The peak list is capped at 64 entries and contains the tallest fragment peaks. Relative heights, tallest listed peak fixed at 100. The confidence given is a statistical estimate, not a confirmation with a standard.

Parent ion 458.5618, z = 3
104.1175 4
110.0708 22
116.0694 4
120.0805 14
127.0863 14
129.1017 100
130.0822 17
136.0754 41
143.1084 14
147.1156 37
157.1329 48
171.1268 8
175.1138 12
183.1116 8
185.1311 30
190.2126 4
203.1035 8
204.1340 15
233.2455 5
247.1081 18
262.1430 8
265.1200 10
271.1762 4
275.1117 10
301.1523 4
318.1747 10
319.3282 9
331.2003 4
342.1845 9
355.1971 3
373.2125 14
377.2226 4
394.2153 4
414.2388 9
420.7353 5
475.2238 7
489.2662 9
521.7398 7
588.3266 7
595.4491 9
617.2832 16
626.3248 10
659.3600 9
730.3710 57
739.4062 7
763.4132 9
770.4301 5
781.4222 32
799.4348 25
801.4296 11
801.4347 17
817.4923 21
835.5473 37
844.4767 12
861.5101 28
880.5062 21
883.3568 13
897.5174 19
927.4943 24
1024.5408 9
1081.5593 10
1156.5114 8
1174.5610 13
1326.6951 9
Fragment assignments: immonium H (110.0708) | y1-H2O (129.1017) | immonium Y (136.0754) | y1 (147.1156) | y2 (262.1430) | a2 (265.1200) | y9+++ (342.1845) | y7++ (420.7353) | y4 (489.2662) | y5 (626.3248) | y6 (739.4062) | y8 (927.4943) | y9 (1024.5408) | y10 (1081.5593)
Shortlist:
1. EYGPSTLHVQDK 0.99
Modifications: none | Formula: C60H92N16O21 | Calculated mass: 1372.6623 Da | Explained intensity: 30% | Measured neutral mass: 1372.664 Da

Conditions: Protease used: trypsin.